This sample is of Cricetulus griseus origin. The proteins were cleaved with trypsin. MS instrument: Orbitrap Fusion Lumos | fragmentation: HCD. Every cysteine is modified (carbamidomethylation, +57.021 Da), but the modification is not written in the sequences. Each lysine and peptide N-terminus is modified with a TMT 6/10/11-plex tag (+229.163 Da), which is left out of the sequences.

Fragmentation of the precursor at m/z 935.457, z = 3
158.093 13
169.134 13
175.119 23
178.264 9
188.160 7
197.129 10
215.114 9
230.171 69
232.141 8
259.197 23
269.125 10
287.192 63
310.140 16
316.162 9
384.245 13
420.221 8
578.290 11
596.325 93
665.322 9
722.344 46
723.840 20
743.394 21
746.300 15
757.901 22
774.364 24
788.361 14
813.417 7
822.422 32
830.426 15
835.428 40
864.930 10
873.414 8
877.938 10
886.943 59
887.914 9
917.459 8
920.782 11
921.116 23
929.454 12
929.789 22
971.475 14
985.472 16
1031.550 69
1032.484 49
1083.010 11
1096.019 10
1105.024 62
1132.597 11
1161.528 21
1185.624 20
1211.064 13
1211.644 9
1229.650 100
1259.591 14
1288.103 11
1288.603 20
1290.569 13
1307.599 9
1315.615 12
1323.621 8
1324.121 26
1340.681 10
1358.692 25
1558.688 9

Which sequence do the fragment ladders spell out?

Precursor: m/z 935.457; charge: 3+; neutral mass: 2803.349 Da.

y ladder, starting at 19.018 for water plus a proton, read from the C-terminus:
y1 175.119: +156.101 = R
y2 232.141: +57.022 = G
y4 420.221: +188.080 = a gap that fits G + M, or S + T (order open)
y6 578.290: +158.069 = a gap that fits A + S, or G + T (order open)
y7 665.322: +87.032 = S
y8 722.344: +57.022 = G
y9 835.428: +113.084 = L/I
y11 1031.550: +196.122 = a gap that fits P + V (order open)
y12 1132.597: +101.047 = T
y13 1229.650: +97.053 = P
y14 1358.692: +129.042 = E
Interval from the last y ion to the full peptide (MH+): 1445.66 = residues left unassigned

With a proton (1.007) as the starting point, the b ladder from the N-terminus reads:
b1 287.192: +286.185 = G with the terminal +229.16
b2 384.245: +97.053 = P
b4 596.325: +212.080 = a gap that fits D + P (order open)
b5 743.394: +147.069 = F
b6 830.426: +87.032 = S
b7 917.459: +87.033 = S
b8 1032.484: +115.025 = D
b9 1161.528: +129.044 = E
b10 1290.569: +129.041 = E

Between the cleavages of b 1290.569 and y 1358.692, by the precursor mass: 156.10 = R

Sequence with mass gaps: GP<gap 212.080>FSSDEEREPT<gap 196.122>LGS<gap 158.069><gap 188.080>GR. Read L as L or I.

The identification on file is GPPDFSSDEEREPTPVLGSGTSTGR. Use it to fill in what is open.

PD accounts for the 212.080 gap (calc. 212.080).
PV accounts for the 196.122 gap (calc. 196.121).
GT accounts for the 158.069 gap (calc. 158.069).
ST accounts for the 188.080 gap (calc. 188.080).
Peptide mass: 2803.346 Da (calculated).

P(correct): 0.99
Interpreted peaks: 158.09 [y1-NH3] | 169.13 [int. PV-CO] | 175.12 [y1] | 197.13 [int. PV] | 215.11 [y2-NH3] | 230.17 [tag ion] | 232.14 [y2] | 259.20 [a1] | 287.19 [b1] | 310.14 [int. PPD] | 316.16 [y3-NH3] | 384.25 [b2] | 420.22 [y4] | 578.29 [y6] | 596.33 [b4] | 665.32 [y7] | 722.34 [y8] | 723.84 [b11++] | 743.39 [b5] | 757.90 [y15++] | 788.36 [b12++] | 813.42 [y16-H2O++] | 822.42 [y16++] | 830.43 [b6] | 835.43 [y9] | 877.94 [y17-H2O++] | 886.94 [y17++] | 917.46 [b7] | 929.45 [p-H2O+++] | 929.79 [p-NH3+++] | 985.47 [b16++] | 1031.55 [y11] | 1032.48 [b8] | 1096.02 [y21-H2O++] | 1105.02 [y21++] | 1132.60 [y12] | 1161.53 [b9] | 1211.06 [y23++] | 1211.64 [y13-H2O] | 1229.65 [y13] | 1259.59 [y24++] | 1290.57 [b10] | 1340.68 [y14-H2O] | 1358.69 [y14] | 1558.69 [b12-NH3]